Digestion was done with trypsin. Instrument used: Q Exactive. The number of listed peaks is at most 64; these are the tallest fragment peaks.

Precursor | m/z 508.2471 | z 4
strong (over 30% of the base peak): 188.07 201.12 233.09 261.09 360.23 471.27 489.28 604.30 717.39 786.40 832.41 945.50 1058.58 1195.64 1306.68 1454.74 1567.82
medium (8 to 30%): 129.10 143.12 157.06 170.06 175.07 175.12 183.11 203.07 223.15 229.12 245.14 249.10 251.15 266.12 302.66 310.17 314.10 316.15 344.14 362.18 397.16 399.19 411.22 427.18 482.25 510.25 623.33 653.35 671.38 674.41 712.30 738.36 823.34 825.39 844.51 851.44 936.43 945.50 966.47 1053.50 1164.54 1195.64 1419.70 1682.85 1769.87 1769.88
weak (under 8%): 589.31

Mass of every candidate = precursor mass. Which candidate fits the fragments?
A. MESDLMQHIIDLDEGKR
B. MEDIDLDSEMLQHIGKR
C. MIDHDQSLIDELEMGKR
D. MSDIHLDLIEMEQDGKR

The peptide is MESDLMQHIIDLDEGKR (A).

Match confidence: 99%
Ion assignments:
mz,ion
175.12,y1
360.23,y3
489.28,y4
245.14,y4 2+
604.30,y5
302.66,y5 2+
717.39,y6
832.41,y7
945.50,y8
1058.58,y9
1195.64,y10
1454.74,y12
1567.82,y13
1682.85,y14
1769.88,y15
261.09,b2
471.27,y4-H2O
589.31,y10-H2O 2+
1306.68,y11-NH3
653.35,y11-H2O 2+
233.09,a2
175.07,int(SD-CO)
203.07,int(SD)
223.15,int(HI-CO)
251.15,int(HI)
266.12,int(QH)
316.15,int(SDL)
397.16,int(MQH)
510.25,int(LMQH)
Likely also present: DLDFLTYK, charge 2, m/z 507.76; its peaks: b2 229.12, y2 310.17, b3 344.14, y3 411.22, y5 671.38, y6 786.40